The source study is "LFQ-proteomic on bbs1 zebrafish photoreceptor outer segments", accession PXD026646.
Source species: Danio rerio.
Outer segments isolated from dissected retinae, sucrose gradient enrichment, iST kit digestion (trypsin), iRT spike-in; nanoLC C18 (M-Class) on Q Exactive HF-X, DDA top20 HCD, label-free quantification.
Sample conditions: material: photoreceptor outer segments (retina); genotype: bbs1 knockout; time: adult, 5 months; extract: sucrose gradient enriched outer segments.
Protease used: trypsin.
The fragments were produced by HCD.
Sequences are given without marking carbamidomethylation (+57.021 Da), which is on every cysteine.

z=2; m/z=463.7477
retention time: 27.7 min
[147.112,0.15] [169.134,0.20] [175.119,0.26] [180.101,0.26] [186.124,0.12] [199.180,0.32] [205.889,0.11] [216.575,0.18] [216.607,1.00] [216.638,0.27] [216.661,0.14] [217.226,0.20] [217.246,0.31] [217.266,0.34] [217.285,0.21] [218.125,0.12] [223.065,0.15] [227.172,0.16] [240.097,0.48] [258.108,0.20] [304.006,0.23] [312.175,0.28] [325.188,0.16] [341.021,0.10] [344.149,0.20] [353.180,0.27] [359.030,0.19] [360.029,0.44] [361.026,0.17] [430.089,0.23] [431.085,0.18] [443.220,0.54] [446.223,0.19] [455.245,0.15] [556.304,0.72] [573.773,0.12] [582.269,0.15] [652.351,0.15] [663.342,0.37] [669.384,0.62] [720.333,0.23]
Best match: EQILMHR (confident, 98%)
Chemical formula: C39H67N13O11S
Theoretical neutral mass: 925.4804 Da
Matched intensity: 32%
Order not fixed by the main ion series: E1-Q2
Assigned peaks: 175.119 is y1, 240.097 is b2-18, 258.108 is b2, 312.175 is y2, 353.180 is b3-18, 443.220 is y3, 556.304 is y4, 652.351 is y5-17, 669.384 is y5